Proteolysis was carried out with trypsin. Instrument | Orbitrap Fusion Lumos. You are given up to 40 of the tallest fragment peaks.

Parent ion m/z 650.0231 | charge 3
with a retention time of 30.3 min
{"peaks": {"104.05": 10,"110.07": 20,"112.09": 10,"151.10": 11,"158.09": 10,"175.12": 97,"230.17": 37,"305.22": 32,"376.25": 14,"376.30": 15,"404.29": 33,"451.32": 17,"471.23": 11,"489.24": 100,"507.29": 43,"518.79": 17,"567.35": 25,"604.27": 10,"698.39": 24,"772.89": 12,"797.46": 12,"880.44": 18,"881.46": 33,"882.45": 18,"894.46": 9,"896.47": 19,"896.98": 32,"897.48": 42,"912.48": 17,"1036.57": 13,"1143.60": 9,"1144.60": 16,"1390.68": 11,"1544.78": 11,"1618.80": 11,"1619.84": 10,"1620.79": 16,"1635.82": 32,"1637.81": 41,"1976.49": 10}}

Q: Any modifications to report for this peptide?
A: Reportable modification: yes; a TMTpro tag on the N-terminus and a TMTpro tag on K6.

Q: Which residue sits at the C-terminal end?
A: Residue: arginine (R).

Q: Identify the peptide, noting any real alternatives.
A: [+304.2071]-VYMVDK[+304.2071]DQADR
Match confidence: 0.99

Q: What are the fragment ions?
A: 175.12 y1; 489.24 y4; 604.27 y5; 1036.57 y6; 518.79 y6++; 1544.78 y10; 772.89 y10++; 404.29 b1; 567.35 b2; 698.39 b3; 797.46 b4; 912.48 b5; 158.09 y1-NH3; 471.23 y4-H2O; 104.05 immonium M; 112.09 immonium R-NH3; 305.22 intact tag